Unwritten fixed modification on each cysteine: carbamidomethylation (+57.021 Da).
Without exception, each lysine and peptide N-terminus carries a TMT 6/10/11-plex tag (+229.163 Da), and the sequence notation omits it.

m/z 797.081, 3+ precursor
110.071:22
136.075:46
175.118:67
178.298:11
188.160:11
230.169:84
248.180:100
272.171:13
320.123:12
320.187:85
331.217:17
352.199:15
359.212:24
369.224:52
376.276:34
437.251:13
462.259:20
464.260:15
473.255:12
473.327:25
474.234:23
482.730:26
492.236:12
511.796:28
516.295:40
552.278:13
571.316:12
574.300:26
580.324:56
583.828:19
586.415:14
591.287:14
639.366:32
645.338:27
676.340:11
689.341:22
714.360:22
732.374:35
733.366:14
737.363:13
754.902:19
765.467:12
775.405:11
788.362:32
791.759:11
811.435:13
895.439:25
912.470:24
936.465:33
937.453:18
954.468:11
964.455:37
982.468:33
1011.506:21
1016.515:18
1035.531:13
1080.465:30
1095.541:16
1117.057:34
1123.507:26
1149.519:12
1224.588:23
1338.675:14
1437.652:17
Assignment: ESQASYSLELVAQDGGRPPR (confidence 99%)
Modifications: only the fixed ones | Chemical formula: C99[13C]4H166N29[15N]O35 | Backbone bonds with an ion: 12 of 19 | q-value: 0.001 | Protein match: Protocadherin-8 (Pcdh8, Q7TSK3) | Taxon: Mus musculus
Annotation:
- 320.187: y6++
- 230.169: tag ion
- 175.118: y1+
- 369.224: y3+
- 136.075: imm(Y)
- 964.455: b7-H2O+
- 732.374: b5+
- 982.468: b7+
- 936.465: y9-NH3+
- 639.366: y6+
- 645.338: b4+
- 574.300: b3+
- 895.439: b6+
- 359.212: b1+
- 1224.588: b9+
- 714.360: b5-H2O+
- 331.217: a1+
- 1095.541: b8+
- 352.199: y3-NH3+
- 737.363: y7-NH3+
- 1035.531: y10-NH3+
- 272.171: y2+
- 954.468: a7+

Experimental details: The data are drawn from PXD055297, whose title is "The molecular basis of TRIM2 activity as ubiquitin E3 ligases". Species in the dataset: Homo sapiens and Mus musculus. The sample: method: TMT isobaric labelling, high pH reversed-phase fractionation, nanoLC-MS/MS DDA; fraction: fraction 7. Digestion protease: trypsin. Ion dissociation was performed by HCD.